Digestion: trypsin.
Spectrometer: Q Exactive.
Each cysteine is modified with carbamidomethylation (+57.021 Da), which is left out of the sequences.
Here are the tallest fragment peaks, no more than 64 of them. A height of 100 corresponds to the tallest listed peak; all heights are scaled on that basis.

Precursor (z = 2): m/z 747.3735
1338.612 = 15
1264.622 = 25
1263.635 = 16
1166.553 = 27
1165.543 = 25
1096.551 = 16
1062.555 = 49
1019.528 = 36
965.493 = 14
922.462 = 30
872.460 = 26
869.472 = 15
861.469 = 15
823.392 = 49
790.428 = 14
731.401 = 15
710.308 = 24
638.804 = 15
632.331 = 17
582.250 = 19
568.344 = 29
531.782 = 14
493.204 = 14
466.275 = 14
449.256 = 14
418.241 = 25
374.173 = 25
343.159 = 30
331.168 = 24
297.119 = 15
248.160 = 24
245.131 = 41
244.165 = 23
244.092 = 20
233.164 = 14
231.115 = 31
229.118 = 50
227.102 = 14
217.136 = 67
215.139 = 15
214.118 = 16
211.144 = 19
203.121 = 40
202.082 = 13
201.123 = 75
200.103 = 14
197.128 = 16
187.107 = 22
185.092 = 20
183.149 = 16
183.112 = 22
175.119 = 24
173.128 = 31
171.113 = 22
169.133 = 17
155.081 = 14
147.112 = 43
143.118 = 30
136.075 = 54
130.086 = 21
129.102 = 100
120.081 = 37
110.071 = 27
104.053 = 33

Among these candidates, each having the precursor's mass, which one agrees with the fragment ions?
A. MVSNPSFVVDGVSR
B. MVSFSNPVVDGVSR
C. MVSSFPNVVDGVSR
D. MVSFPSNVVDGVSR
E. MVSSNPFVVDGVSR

Answer: A
Ion matches (b and y): 9 for A, 6 for B, 6 for C, 6 for D and 6 for E.

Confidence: confident
What each peak is:
- y1, 175.119
- y4, 418.241
- y6, 632.331
- y7, 731.401
- y9, 965.493
- y10, 1062.555
- y10²⁺, 531.782
- y12, 1263.635
- b2, 231.115
- a2, 203.121
- immonium M, 104.053
- immonium F, 120.081